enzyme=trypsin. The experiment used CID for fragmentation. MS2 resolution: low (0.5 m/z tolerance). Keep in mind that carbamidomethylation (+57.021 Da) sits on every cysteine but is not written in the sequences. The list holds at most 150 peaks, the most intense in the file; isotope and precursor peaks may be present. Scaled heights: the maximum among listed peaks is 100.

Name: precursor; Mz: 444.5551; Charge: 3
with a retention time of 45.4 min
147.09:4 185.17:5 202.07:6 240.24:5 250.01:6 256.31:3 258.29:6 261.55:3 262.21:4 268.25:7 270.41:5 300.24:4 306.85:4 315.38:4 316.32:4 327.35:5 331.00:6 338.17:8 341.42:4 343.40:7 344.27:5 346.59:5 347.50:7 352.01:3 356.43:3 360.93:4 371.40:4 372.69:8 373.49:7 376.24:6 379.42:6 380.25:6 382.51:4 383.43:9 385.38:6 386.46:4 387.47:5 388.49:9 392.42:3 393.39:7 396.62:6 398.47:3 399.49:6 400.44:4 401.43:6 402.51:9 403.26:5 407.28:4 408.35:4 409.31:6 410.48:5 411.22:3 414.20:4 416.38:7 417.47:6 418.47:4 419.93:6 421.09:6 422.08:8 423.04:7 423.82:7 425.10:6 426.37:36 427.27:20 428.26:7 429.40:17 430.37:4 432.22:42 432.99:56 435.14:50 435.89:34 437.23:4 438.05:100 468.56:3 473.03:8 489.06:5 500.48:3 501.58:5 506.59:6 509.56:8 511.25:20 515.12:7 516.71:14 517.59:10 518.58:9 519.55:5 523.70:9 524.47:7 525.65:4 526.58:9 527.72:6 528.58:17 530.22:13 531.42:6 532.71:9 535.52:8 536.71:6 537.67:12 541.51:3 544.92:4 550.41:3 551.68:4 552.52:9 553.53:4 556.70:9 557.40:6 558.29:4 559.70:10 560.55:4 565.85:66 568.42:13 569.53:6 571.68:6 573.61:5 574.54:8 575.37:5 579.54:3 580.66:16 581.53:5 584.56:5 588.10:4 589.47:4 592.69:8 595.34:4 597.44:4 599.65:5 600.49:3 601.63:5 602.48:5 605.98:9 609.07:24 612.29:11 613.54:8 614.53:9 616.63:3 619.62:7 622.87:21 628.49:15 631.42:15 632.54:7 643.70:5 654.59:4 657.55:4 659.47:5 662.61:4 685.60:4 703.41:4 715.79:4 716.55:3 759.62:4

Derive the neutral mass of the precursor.
Subtract 1.00728 from the m/z and multiply the result by 3: 1330.643 Da.

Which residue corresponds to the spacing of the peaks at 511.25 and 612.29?
With a residue mass of 101.05, threonine (T) matches the gap of 101.04.

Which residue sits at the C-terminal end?
Residue: lysine (K).

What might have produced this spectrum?
SNAHYFTNEIK[+8.0142]
Conf.: very strong

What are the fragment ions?
202.07 b2; 268.25 y2; 511.25 y4; 530.22 y8^2; 532.71 b9^2; 565.85 y9^2; 612.29 y5; 622.87 y10^2

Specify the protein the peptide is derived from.
tRNA(Met) cytidine acetate ligase (tmcAL, Q99UX8), residues 344 to 354.